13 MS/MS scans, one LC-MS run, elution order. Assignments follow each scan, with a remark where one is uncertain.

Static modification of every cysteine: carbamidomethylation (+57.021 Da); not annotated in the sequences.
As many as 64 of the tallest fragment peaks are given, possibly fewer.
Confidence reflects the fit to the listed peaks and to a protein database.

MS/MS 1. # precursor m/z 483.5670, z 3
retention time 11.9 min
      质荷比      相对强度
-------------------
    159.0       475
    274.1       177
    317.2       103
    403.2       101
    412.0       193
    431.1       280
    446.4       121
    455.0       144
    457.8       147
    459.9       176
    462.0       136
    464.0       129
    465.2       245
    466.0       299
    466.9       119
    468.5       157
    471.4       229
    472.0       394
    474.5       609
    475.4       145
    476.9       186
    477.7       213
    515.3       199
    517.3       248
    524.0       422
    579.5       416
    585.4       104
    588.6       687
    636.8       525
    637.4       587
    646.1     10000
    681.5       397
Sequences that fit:
1. SADEQKGSEAEGLK - very strong
Peak annotations: {"b2": 159.0, "y12^3": 431.1, "parent-H2O^3": 477.7, "y5": 517.3, "y10^2": 524.0, "y11^2": 588.6, "y12-H2O^2": 636.8, "y12^2 or y6": 646.1, "y13^2": 681.5}

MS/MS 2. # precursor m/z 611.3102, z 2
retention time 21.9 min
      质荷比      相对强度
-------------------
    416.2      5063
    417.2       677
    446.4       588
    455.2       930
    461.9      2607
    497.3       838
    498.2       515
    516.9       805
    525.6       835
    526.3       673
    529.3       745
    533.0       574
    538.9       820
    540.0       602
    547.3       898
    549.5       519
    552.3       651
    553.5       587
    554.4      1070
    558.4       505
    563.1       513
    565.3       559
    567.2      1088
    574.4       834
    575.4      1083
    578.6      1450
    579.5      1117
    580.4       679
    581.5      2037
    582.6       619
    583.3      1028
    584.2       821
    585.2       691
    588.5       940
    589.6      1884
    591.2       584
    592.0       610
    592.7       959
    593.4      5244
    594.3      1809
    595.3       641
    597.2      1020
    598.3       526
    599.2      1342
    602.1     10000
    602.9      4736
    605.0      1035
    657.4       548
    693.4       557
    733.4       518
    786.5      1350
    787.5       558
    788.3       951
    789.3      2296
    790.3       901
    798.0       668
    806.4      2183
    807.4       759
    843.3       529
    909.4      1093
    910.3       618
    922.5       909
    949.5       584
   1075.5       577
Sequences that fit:
1. GNTYEQIPATK - very strong
Peak annotations: {"y4": 416.2, "y4 isotope": 417.2, "y5": 529.3, "b5-H2O": 547.3, "b5": 565.3, "parent-H2O^2": 602.1, "y6": 657.4, "b6": 693.4, "y7": 786.5, "y7 isotope": 787.5, "b7-H2O": 788.3, "b7-NH3": 789.3, "b7-NH3 isotope": 790.3, "b7": 806.4, "b7 isotope": 807.4, "y8": 949.5, "b10": 1075.5}

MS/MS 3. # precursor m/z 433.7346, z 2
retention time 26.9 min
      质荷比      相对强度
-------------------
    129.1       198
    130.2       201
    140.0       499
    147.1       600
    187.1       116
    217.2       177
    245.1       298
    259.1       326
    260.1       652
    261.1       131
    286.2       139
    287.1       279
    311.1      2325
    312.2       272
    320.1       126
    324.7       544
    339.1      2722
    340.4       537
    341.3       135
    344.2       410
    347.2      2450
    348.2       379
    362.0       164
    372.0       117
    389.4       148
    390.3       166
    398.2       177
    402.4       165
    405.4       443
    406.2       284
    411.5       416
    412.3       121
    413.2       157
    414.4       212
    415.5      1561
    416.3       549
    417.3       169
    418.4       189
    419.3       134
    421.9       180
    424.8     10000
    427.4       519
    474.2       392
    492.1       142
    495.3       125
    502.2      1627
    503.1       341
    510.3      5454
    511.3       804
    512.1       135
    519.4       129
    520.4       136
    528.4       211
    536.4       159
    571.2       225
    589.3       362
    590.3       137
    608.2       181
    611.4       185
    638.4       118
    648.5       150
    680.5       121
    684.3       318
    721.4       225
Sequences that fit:
1. EGGIYSLK - very strong
Peak annotations: {"y1-NH3": 130.2, "y1": 147.1, "y2": 260.1, "b4-H2O": 339.1, "y3": 347.2, "parent-H2O^2": 424.8, "b5-H2O": 502.2, "b5-H2O isotope": 503.1, "y4": 510.3, "y4 isotope": 511.3, "b6-H2O": 589.3, "b6-H2O isotope": 590.3}

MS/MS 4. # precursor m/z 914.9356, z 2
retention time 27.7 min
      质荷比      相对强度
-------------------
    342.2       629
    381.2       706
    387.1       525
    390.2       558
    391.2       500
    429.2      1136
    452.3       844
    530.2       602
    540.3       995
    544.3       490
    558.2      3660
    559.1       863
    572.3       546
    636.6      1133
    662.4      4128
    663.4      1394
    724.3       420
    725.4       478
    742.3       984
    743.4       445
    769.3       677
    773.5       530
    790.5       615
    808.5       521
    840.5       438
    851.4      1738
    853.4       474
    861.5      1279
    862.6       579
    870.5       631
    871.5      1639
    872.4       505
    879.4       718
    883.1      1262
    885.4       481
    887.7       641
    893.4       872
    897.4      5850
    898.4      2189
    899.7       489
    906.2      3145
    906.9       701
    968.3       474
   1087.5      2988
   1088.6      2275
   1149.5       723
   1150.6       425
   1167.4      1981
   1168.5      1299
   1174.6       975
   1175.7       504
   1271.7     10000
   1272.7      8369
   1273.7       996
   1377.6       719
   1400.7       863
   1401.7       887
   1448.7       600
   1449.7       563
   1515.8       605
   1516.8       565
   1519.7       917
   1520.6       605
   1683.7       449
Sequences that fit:
1. SPEDEPSPEAQPIAAYK - very strong
Peak annotations: {"y3": 381.2, "b4": 429.2, "y4": 452.3, "a5": 530.2, "b5-H2O": 540.3, "y10^2": 544.3, "b5": 558.2, "b5 isotope": 559.1, "y12^2": 636.6, "y6": 662.4, "y6 isotope": 663.4, "b7-H2O": 724.3, "b7": 742.3, "b7 isotope": 743.4, "y7-NH3": 773.5, "y7": 790.5, "y8": 861.5, "y8 isotope": 862.6, "y16^2": 871.5, "parent-H2O^2": 906.2, "b9": 968.3, "y10": 1087.5, "y10 isotope": 1088.6, "b11-H2O": 1149.5, "b11": 1167.4, "b11 isotope": 1168.5, "y11": 1174.6, "y11 isotope": 1175.7, "y12": 1271.7, "y12 isotope": 1272.7, "b13": 1377.6, "y13": 1400.7, "y13 isotope": 1401.7, "b14": 1448.7, "b14 isotope": 1449.7, "y14": 1515.8, "y14 isotope": 1516.8, "b15": 1519.7, "b15 isotope": 1520.6}

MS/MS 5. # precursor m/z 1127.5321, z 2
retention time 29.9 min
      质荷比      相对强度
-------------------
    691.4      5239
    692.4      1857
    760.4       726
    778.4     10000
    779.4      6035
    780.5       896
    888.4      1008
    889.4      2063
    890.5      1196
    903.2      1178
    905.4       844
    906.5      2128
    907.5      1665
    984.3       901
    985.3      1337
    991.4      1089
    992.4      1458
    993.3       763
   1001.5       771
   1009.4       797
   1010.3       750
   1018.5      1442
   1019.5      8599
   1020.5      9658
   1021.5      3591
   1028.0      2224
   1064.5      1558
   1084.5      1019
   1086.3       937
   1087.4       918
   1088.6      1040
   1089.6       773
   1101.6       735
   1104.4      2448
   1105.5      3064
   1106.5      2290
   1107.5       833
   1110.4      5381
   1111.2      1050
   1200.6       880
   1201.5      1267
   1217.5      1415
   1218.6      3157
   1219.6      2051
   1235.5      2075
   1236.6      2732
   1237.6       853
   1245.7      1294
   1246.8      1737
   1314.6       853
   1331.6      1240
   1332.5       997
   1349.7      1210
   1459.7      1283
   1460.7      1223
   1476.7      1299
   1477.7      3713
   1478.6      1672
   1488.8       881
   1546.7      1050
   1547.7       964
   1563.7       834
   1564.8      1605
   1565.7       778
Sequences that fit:
1. EASYSNDNQIILQSPSSN[Deamidated]GTK - moderate
Peak annotations: {"y7": 691.4, "y7 isotope": 692.4, "y8-H2O": 760.4, "y8": 778.4, "y8 isotope": 779.4, "y9-H2O": 888.4, "y9-NH3": 889.4, "y9-NH3 isotope": 890.5, "y9": 906.5, "y18^2": 984.3, "b9-H2O": 991.4, "b9-NH3": 992.4, "b9-NH3 isotope": 993.3, "y10-H2O": 1001.5, "b9": 1009.4, "y10": 1019.5, "b10-H2O": 1104.4, "b10-NH3": 1105.5, "b10-NH3 isotope": 1106.5, "b11-H2O": 1217.5, "b11-NH3": 1218.6, "b11-NH3 isotope": 1219.6, "b11": 1235.5, "y12": 1245.7, "b12-NH3": 1331.6, "b12-NH3 isotope": 1332.5, "b13-NH3": 1459.7, "b13-NH3 isotope": 1460.7, "b13": 1476.7, "b14-NH3": 1546.7, "b14-NH3 isotope": 1547.7, "b14": 1563.7}

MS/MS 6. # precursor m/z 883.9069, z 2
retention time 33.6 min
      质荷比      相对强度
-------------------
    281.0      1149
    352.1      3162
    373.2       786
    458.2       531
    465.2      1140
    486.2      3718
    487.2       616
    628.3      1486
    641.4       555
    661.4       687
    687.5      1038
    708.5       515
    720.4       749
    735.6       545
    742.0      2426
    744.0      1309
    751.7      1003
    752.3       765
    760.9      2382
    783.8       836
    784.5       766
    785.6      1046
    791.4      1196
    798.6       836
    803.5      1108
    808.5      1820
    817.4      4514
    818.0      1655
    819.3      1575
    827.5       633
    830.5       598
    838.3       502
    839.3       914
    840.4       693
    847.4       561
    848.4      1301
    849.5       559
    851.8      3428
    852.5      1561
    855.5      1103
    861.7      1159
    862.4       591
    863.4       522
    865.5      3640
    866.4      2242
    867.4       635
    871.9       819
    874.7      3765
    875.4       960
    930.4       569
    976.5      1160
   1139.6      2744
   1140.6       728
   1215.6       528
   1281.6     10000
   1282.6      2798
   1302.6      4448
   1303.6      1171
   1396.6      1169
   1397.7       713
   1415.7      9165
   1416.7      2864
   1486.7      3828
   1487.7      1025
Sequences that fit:
1. ISGLDPHQQYYIAM[Oxidation]D - very strong
Peak annotations: {"y2": 281.0, "y3": 352.1, "a5": 458.2, "y4": 465.2, "b5": 486.2, "b5 isotope": 487.2, "y5": 628.3, "y10^2": 641.4, "b12^2": 708.5, "b7": 720.4, "b13^2": 744.0, "y13^2": 783.8, "y6": 791.4, "b14^2": 817.4, "y14^2": 827.5, "b8-H2O": 830.5, "b8": 848.4, "b8 isotope": 849.5, "parent-H2O^2": 874.7, "b9": 976.5, "b10": 1139.6, "b10 isotope": 1140.6, "y10": 1281.6, "y10 isotope": 1282.6, "b11": 1302.6, "b11 isotope": 1303.6, "y11": 1396.6, "b12": 1415.7, "b12 isotope": 1416.7, "b13": 1486.7, "b13 isotope": 1487.7}

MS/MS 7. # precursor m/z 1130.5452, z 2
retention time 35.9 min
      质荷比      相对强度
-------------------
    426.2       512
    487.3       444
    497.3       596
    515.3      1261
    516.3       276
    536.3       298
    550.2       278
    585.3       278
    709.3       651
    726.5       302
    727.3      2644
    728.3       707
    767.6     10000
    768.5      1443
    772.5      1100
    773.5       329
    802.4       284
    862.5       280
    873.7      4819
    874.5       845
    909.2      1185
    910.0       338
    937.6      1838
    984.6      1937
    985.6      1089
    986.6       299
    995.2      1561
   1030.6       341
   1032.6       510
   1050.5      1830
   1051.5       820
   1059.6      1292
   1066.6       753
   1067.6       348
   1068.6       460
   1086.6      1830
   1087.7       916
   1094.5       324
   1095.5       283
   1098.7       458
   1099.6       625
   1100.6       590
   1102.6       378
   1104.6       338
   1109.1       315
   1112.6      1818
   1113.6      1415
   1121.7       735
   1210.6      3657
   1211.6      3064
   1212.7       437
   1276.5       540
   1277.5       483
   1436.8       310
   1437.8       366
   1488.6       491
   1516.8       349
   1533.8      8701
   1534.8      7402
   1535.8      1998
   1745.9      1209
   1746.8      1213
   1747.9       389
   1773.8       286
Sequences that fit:
1. AAEN[Deamidated]GAPDPPEPEPDTALLQAR - strong
Peak annotations: {"b5-H2O": 426.2, "b6-H2O": 497.3, "b6": 515.3, "b6 isotope": 516.3, "b8-H2O": 709.3, "b8": 727.3, "b8 isotope": 728.3, "y14^2": 767.6, "y7": 772.5, "y7 isotope": 773.5, "y16^2": 873.7, "y17^2": 909.2, "y18^2": 937.6, "y9": 984.6, "y9 isotope": 985.6, "y19^2": 995.2, "b11-H2O": 1032.6, "b11": 1050.5, "b11 isotope": 1051.5, "y20^2": 1059.6, "y10": 1113.6, "parent-H2O^2": 1121.7, "y11": 1210.6, "y11 isotope": 1211.6, "b13": 1276.5, "b13 isotope": 1277.5, "y13": 1436.8, "b15": 1488.6, "y14-NH3": 1516.8, "y14": 1533.8, "y14 isotope": 1534.8, "y16": 1745.9, "y16 isotope": 1746.8, "b18": 1773.8}

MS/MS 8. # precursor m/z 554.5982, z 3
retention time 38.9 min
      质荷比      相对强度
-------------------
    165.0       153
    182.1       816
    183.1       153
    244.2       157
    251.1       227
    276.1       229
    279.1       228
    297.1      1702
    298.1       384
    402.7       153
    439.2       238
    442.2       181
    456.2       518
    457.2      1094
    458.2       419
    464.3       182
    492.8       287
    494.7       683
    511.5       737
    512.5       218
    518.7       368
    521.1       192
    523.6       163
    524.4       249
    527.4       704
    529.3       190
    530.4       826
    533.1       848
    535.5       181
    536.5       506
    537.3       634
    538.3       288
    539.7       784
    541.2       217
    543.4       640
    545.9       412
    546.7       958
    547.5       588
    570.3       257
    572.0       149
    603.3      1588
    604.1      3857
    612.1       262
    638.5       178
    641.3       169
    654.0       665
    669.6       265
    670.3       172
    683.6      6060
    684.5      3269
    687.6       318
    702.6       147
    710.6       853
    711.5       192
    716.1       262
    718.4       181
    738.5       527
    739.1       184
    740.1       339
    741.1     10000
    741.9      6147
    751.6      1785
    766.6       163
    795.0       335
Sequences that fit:
1. GHFNTTHLLALCDY - very strong
Peak annotations: {"y1": 182.1, "y2": 297.1, "b4": 456.2, "y3": 457.2, "y3 isotope": 458.2, "b10^2": 546.7, "y4": 570.3, "b11^2": 603.3, "y10^2": 604.1, "b12^2": 683.6, "b13^2": 741.1}

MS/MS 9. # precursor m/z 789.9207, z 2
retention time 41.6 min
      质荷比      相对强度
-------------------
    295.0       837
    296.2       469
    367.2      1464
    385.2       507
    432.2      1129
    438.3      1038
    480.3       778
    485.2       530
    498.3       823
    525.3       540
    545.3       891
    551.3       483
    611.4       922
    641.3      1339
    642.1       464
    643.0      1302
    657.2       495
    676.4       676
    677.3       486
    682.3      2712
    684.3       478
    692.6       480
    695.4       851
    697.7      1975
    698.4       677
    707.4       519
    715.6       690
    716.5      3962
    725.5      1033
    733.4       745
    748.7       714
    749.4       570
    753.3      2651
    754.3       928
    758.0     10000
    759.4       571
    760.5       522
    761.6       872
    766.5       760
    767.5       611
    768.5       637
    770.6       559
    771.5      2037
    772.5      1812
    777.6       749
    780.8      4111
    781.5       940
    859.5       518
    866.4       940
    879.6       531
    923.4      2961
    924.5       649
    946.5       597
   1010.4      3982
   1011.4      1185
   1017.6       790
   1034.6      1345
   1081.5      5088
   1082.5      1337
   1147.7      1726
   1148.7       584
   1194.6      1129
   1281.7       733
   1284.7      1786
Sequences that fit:
1. LALSIASGLAHLHM[Oxidation]E - very strong
Peak annotations: {"y2": 295.0, "b4-H2O": 367.2, "b4": 385.2, "y3": 432.2, "b5-H2O": 480.3, "b5": 498.3, "y4": 545.3, "b6-H2O": 551.3, "y12^2": 641.3, "b13^2": 643.0, "y5": 682.3, "b8-H2O": 695.4, "b14^2": 716.5, "y14^2": 733.4, "y6": 753.3, "y6 isotope": 754.3, "parent-H2O^2": 780.8, "y7": 866.4, "b10-H2O": 879.6, "y8": 923.4, "y8 isotope": 924.5, "y9": 1010.4, "y9 isotope": 1011.4, "b11-NH3": 1017.6, "b11": 1034.6, "y10": 1081.5, "y10 isotope": 1082.5, "b12": 1147.7, "b12 isotope": 1148.7, "y11": 1194.6, "y12": 1281.7, "b13": 1284.7}

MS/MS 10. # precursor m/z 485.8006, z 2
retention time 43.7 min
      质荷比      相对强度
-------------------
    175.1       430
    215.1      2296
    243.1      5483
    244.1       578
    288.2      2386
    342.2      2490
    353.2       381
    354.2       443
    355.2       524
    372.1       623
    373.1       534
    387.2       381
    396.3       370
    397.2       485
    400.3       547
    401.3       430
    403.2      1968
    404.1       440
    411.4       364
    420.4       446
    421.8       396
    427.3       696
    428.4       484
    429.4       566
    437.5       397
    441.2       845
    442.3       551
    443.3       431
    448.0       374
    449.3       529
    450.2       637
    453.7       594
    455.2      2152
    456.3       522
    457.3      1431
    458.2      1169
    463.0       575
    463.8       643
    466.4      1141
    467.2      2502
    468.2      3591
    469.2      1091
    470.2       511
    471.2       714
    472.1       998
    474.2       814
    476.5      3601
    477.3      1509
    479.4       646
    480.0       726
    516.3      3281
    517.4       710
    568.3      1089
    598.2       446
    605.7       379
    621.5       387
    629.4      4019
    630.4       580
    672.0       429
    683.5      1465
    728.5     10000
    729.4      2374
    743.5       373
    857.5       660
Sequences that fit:
1. IEVLIDLR - very strong
Peak annotations: {"y1": 175.1, "a2": 215.1, "b2": 243.1, "y2": 288.2, "b3": 342.2, "y3": 403.2, "y3 isotope": 404.1, "a4": 427.3, "b4": 455.2, "b4 isotope": 456.3, "parent-H2O^2": 476.5, "y4": 516.3, "y4 isotope": 517.4, "b5": 568.3, "y5": 629.4, "y5 isotope": 630.4, "b6": 683.5, "y6": 728.5, "y6 isotope": 729.4, "y7": 857.5}

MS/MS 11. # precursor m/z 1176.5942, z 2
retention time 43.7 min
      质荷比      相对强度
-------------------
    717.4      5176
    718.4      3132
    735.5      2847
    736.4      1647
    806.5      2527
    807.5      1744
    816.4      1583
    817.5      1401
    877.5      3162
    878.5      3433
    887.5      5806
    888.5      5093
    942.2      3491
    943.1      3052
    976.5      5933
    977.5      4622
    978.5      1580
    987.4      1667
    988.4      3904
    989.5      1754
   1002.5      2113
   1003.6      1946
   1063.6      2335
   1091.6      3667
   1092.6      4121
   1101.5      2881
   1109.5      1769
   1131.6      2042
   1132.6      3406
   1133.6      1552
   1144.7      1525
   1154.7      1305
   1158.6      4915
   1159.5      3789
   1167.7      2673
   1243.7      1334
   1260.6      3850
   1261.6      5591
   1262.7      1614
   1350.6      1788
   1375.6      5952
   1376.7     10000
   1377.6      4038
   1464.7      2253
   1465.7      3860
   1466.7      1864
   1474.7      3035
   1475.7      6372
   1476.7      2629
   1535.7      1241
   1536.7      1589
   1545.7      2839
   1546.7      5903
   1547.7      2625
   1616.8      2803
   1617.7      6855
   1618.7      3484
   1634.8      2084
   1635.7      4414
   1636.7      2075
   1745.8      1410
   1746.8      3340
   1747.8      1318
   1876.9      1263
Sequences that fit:
1. LLLEHEAAVDEEDAVGALTEAR selected as M+1 - very strong
Peak annotations: {"y7": 717.4, "y7 isotope": 718.4, "b6": 735.5, "b6 isotope": 736.4, "b7": 806.5, "y8": 816.4, "b8": 877.5, "y9": 887.5, "y18^2": 942.2, "b9": 976.5, "b9 isotope": 977.5, "y10": 1002.5, "b10": 1091.6, "y11": 1131.6, "y12-NH3": 1243.7, "y12": 1260.6, "y13": 1375.6, "b13": 1464.7, "y14": 1474.7, "b14": 1535.7, "y15": 1545.7, "y16": 1616.8, "b15": 1634.8, "y17": 1745.8}

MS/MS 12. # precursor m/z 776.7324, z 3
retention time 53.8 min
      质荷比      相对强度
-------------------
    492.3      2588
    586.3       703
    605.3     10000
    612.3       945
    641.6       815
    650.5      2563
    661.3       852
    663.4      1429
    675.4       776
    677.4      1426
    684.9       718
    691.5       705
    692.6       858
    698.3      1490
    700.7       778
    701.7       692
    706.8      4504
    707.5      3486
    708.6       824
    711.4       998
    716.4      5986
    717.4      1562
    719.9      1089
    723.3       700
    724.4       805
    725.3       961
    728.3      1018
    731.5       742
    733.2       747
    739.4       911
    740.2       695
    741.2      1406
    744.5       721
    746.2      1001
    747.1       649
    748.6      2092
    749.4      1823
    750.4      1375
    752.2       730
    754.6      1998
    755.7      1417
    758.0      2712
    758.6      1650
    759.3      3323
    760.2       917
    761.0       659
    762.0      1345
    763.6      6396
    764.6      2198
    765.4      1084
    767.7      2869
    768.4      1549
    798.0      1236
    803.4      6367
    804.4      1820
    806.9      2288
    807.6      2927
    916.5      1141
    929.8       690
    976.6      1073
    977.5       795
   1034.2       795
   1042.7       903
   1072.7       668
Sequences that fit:
1. ALSDAELGRWAELLSPLDESR - strong
Peak annotations: {"b12^2": 650.5, "b13^2": 706.8, "y6": 716.4, "y6 isotope": 717.4, "b8-H2O": 739.4, "b14^2": 763.6, "y7": 803.4, "y7 isotope": 804.4, "b15^2": 806.9, "y8": 916.5, "b19^2": 1034.2, "y19^2": 1072.7}

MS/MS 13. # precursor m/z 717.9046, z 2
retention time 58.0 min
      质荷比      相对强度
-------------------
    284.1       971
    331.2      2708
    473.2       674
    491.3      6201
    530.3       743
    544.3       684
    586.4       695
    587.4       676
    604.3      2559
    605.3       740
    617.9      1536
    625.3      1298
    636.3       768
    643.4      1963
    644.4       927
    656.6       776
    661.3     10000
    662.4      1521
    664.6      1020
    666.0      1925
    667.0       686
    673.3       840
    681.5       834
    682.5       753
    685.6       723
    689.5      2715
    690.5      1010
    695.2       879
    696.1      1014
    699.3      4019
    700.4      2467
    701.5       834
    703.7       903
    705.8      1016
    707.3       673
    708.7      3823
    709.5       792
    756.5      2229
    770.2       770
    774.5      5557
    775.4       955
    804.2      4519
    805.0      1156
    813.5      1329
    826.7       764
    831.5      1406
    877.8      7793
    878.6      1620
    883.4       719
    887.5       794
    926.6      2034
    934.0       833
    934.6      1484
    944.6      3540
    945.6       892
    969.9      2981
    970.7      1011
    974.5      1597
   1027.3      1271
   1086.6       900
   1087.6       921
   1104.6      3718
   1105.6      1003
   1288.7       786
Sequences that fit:
1. SLFLSLLGLCPSK - very strong
Peak annotations: {"y3": 331.2, "y4-H2O": 473.2, "y4": 491.3, "b5-H2O": 530.3, "y10^2": 544.3, "y5-H2O": 586.4, "y5": 604.3, "y5 isotope": 605.3, "y11^2": 617.9, "b6-H2O": 643.4, "b6-H2O isotope": 644.4, "y6": 661.3, "y6 isotope": 662.4, "parent-H2O^2": 708.7, "b7-H2O": 756.5, "y7 or b7": 774.5, "b8-H2O": 813.5, "b8": 831.5, "y8": 887.5, "b9-H2O": 926.6, "b9": 944.6, "b9 isotope": 945.6, "y9": 974.5, "b10-H2O": 1086.6, "y10": 1087.6, "b10": 1104.6, "b10 isotope": 1105.6, "b12": 1288.7}

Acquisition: The spectra come from Orbitrap Fusion ETD, and fragmentation was by CID. Fragments were measured at unit resolution, so match them within 0.5 m/z. Material: synthetic peptides.